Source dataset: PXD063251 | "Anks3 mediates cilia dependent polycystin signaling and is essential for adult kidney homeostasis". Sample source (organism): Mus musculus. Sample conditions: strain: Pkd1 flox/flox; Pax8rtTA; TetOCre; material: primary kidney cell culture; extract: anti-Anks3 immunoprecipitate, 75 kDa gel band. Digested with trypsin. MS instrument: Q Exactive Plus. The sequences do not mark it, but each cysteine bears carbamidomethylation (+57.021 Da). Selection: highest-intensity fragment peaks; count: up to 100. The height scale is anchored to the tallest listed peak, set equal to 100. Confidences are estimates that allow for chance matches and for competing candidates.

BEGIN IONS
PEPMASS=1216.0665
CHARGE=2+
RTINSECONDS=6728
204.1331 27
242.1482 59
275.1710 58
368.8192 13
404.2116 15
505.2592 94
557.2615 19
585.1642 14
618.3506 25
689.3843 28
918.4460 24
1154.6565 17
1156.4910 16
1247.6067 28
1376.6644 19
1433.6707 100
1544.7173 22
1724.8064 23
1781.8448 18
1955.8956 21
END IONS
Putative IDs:
- AAVFSSSGYQGETDLNDAITEAGK, 99%
Modified residues: none | Calculated monoisotopic mass: 2430.1187 Da | Intensity explained: 88% | Termini: one end was not made by the enzyme
Labelled peaks:
ion	m/z
y2+	204.1331
b3+	242.1482
y3+	275.1710
y4+	404.2116
y5+	505.2592
y6+	618.3506
y7+	689.3843
y9+	918.4460
y12+	1247.6067
y13+	1376.6644
y14+	1433.6707
y15-NH3+	1544.7173
y16+	1724.8064
y17+	1781.8448
y19+	1955.8956